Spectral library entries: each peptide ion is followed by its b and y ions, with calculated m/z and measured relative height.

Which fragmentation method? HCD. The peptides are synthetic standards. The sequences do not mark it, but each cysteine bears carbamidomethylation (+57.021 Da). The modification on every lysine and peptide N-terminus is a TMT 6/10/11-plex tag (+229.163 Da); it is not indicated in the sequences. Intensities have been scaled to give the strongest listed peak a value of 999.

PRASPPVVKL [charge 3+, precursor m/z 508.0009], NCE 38
mz=132.102 int=60 [y1+]
mz=242.166 int=200 [b2++]
mz=277.684 int=60 [b3++]
mz=321.200 int=360 [b4++]
mz=369.727 int=310 [b5++]
mz=392.778 int=40 [y5++]
mz=418.253 int=999 [b6++]
mz=441.305 int=280 [y6++]
mz=467.787 int=619 [b7++]
mz=483.324 int=30 [b2+]
mz=489.360 int=829 [y2+]
mz=517.321 int=260 [b8++]
mz=554.361 int=20 [b3+]
mz=588.428 int=879 [y3+]
mz=641.393 int=170 [b4+]
mz=687.497 int=310 [y4+]
mz=784.549 int=430 [y5+]
mz=881.602 int=170 [y6+]
mz=934.567 int=210 [b7+]
mz=968.634 int=20 [y7+]
mz=1033.636 int=90 [b8+]
mz=1039.671 int=20 [y8+]

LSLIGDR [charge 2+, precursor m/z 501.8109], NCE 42
mz=175.119 int=999 [y1+]
mz=290.146 int=40 [y2+]
mz=343.254 int=200 [b1+]
mz=347.167 int=70 [y3+]
mz=430.286 int=410 [b2+]
mz=460.251 int=60 [y4+]
mz=543.370 int=440 [b3+]
mz=573.336 int=40 [y5+]
mz=656.454 int=110 [b4+]
mz=660.367 int=170 [y6+]
mz=713.476 int=50 [b5+]
mz=828.503 int=150 [b6+]

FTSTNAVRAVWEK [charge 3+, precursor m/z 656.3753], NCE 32
mz=376.276 int=999 [y1+]
mz=377.239 int=428 [b1+]
mz=505.318 int=571 [y2+]
mz=553.811 int=714 [b8++]
mz=638.864 int=143 [b10++]
mz=651.380 int=428 [y9++]
mz=691.398 int=856 [y3+]
mz=745.420 int=285 [y11++]
mz=780.409 int=143 [b5+]
mz=790.466 int=285 [y4+]
mz=795.944 int=571 [y12++]
mz=796.425 int=714 [b12++]
mz=851.446 int=285 [b6+]
mz=861.503 int=285 [y5+]

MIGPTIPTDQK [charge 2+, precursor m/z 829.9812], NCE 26
mz=361.211 int=470 [b1+]
mz=376.276 int=120 [y1+]
mz=409.234 int=10 [y5++]
mz=474.295 int=529 [b2+]
mz=504.334 int=679 [y2+]
mz=531.316 int=310 [b3+]
mz=564.827 int=20 [y8++]
mz=593.337 int=10 [y9++]
mz=619.361 int=50 [y3+]
mz=649.880 int=30 [y10++]
mz=720.409 int=30 [y4+]
mz=729.417 int=150 [b5+]
mz=817.462 int=999 [y5+]
mz=842.501 int=490 [b6+]
mz=930.546 int=70 [y6+]
mz=1031.593 int=30 [y7+]
mz=1040.601 int=20 [b8+]
mz=1128.646 int=200 [y8+]
mz=1155.628 int=350 [b9+]
mz=1185.668 int=370 [y9+]
mz=1283.687 int=30 [b10+]
mz=1298.752 int=190 [y10+]

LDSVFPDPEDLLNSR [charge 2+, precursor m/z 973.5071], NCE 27
mz=175.119 int=40 [y1+]
mz=262.151 int=70 [y2+]
mz=343.254 int=120 [b1+]
mz=376.194 int=20 [y3+]
mz=458.281 int=380 [b2+]
mz=489.278 int=20 [y4+]
mz=545.313 int=90 [b3+]
mz=602.362 int=350 [y5+]
mz=644.382 int=240 [b4+]
mz=717.389 int=50 [y6+]
mz=791.450 int=290 [b5+]
mz=943.484 int=999 [y8+]
mz=1003.530 int=739 [b7+]
mz=1155.564 int=100 [y10+]
mz=1302.632 int=40 [y11+]
mz=1344.652 int=50 [b10+]
mz=1488.733 int=30 [y13+]

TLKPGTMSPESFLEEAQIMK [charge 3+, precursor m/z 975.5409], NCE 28
mz=331.218 int=40 [b1+]
mz=376.276 int=470 [y1+]
mz=401.284 int=260 [b3++]
mz=444.302 int=50 [b2+]
mz=449.810 int=20 [b4++]
mz=507.316 int=999 [y2+]
mz=528.845 int=70 [b6++]
mz=594.365 int=240 [b7++]
mz=595.836 int=10 [y8++]
mz=620.400 int=599 [y3+]
mz=637.881 int=529 [b8++]
mz=686.407 int=20 [b9++]
mz=748.459 int=599 [y4+]
mz=750.928 int=360 [b10++]
mz=794.444 int=390 [b11++]
mz=801.560 int=250 [b3+]
mz=819.496 int=539 [y5+]
mz=825.934 int=160 [y12++]
mz=867.979 int=549 [b12++]
mz=869.450 int=20 [y13++]
mz=924.521 int=809 [b13++]
mz=948.539 int=440 [y6+]
mz=989.042 int=749 [b14++]
mz=1053.563 int=789 [b15++]
mz=1056.682 int=30 [b6+]
mz=1062.531 int=60 [y17++]
mz=1077.581 int=390 [y7+]
mz=1089.082 int=539 [b16++]
mz=1153.111 int=519 [b17++]
mz=1187.722 int=60 [b7+]
mz=1190.665 int=210 [y8+]
mz=1209.653 int=340 [b18++]
mz=1241.160 int=20 [y18++]
mz=1274.754 int=130 [b8+]
mz=1275.173 int=90 [b19++]
mz=1297.702 int=30 [y19++]
mz=1337.734 int=50 [y9+]
mz=1424.766 int=40 [y10+]
mz=1650.861 int=30 [y12+]

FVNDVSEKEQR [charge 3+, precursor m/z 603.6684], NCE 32
mz=175.119 int=130 [y1+]
mz=303.178 int=300 [y2+]
mz=377.239 int=100 [b1+]
mz=395.243 int=90 [y4++]
mz=432.220 int=10 [y3+]
mz=459.764 int=20 [y5++]
mz=476.307 int=60 [b2+]
mz=503.280 int=50 [y6++]
mz=552.814 int=999 [y7++]
mz=590.350 int=70 [b3+]
mz=610.328 int=30 [y8++]
mz=667.349 int=60 [y9++]
mz=689.393 int=120 [b8++]
mz=705.377 int=679 [b4+]
mz=716.883 int=140 [y10++]
mz=753.914 int=460 [b9++]
mz=789.478 int=20 [y4+]
mz=804.445 int=90 [b5+]
mz=817.943 int=230 [b10++]
mz=891.477 int=30 [b6+]
mz=918.521 int=10 [y5+]
mz=1005.553 int=30 [y6+]
mz=1020.520 int=40 [b7+]
mz=1104.621 int=10 [y7+]
mz=1219.648 int=10 [y8+]
mz=1333.691 int=20 [y9+]

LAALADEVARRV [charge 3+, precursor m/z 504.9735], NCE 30
mz=251.166 int=50 [y4++]
mz=274.187 int=40 [y2+]
mz=300.701 int=250 [y5++]
mz=343.254 int=70 [b1+]
mz=365.222 int=999 [y6++]
mz=414.291 int=70 [b2+]
mz=422.735 int=30 [y7++]
mz=485.328 int=290 [b3+]
mz=501.326 int=20 [y4+]
mz=550.315 int=20 [y10++]
mz=585.833 int=60 [y11++]
mz=598.413 int=200 [b4+]
mz=620.367 int=30 [b10++]
mz=669.450 int=60 [b5+]
mz=729.437 int=10 [y6+]
mz=784.477 int=270 [b6+]
mz=913.519 int=60 [b7+]

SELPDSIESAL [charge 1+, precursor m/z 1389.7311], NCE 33
mz=317.202 int=130 [b1+]
mz=446.245 int=809 [b2+]
mz=559.329 int=999 [b3+]
mz=656.382 int=60 [b4+]
mz=771.409 int=719 [b5+]
mz=831.409 int=110 [y8+]
mz=858.441 int=370 [b6+]
mz=944.494 int=30 [y9+]
mz=971.525 int=220 [b7+]
mz=1100.567 int=300 [b8+]
mz=1187.599 int=190 [b9+]
mz=1258.636 int=130 [b10+]

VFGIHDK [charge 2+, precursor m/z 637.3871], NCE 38
mz=329.239 int=569 [b1+]
mz=376.276 int=999 [y1+]
mz=399.737 int=20 [y5++]
mz=473.271 int=110 [y6++]
mz=476.307 int=220 [b2+]
mz=491.303 int=340 [y2+]
mz=533.328 int=410 [b3+]
mz=628.362 int=659 [y3+]
mz=646.413 int=340 [b4+]
mz=741.446 int=50 [y4+]
mz=783.471 int=130 [b5+]
mz=798.467 int=200 [y5+]
mz=898.498 int=270 [b6+]
mz=945.536 int=360 [y6+]